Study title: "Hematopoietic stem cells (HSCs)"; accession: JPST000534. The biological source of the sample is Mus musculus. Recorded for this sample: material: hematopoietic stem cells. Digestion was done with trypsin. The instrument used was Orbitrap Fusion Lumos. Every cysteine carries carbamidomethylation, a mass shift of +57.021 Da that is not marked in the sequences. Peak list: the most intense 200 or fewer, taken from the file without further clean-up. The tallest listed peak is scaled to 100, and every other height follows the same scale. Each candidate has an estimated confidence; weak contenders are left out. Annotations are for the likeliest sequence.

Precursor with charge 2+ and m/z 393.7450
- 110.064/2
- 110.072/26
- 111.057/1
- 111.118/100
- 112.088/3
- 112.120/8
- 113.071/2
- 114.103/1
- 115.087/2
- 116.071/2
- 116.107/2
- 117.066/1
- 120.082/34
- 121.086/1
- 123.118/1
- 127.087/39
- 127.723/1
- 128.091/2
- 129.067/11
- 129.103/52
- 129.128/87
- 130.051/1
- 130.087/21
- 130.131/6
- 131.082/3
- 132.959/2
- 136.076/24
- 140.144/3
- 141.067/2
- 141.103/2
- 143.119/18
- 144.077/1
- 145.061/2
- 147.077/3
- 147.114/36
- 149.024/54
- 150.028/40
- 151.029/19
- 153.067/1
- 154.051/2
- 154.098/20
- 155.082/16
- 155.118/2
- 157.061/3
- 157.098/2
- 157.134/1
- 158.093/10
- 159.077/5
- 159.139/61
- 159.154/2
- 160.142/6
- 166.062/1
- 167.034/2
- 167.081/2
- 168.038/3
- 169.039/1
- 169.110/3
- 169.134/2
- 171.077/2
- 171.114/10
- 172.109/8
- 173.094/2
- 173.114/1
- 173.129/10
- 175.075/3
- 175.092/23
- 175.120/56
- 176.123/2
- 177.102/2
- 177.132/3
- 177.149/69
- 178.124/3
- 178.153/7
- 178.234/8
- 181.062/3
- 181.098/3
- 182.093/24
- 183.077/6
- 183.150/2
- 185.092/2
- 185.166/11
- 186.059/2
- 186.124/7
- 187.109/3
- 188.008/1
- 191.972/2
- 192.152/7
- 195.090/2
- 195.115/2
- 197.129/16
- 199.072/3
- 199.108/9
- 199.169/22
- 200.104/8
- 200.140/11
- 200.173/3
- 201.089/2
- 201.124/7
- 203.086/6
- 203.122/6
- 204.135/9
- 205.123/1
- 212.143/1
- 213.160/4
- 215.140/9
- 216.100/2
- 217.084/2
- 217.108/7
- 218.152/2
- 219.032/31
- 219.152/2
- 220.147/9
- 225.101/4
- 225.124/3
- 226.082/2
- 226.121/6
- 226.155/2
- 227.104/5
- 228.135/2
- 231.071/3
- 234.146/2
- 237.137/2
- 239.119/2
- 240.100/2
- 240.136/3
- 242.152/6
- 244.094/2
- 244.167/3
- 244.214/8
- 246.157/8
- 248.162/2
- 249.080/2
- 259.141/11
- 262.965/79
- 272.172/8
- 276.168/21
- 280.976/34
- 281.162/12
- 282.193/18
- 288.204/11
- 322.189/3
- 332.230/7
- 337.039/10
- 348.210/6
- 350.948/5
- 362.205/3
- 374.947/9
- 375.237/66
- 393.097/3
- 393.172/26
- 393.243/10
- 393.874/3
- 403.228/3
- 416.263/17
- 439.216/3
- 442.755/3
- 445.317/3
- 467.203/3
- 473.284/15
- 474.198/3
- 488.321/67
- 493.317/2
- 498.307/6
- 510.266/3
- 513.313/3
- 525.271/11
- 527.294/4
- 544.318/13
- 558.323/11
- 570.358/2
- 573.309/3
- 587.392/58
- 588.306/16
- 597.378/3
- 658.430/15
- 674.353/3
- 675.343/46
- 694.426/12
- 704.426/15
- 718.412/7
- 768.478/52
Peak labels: 175.120 is y1, 276.168 is y2, 375.237 is y3, 488.321 is y4, 587.392 is y5, 658.430 is y6, 200.104 is b2, 158.093 is y1-NH3, 259.141 is y2-NH3, 570.358 is y5-NH3, 182.093 is b2-H2O, 183.077 is b2-NH3, 281.162 is b3-H2O, 493.317 is b5-H2O, 172.109 is a2, 112.088 is R-NH3 immonium, 173.114 is a2 iso1, 176.123 is y1 iso1
Leading candidate: QAVIVTR (99%)
Modifications: none
Elemental formula: C34H63N11O10
Calculated mass: 785.4759 Da
Precursor error: -0.6 ppm
Bonds covered: 6 of 6
Order taken from the database: none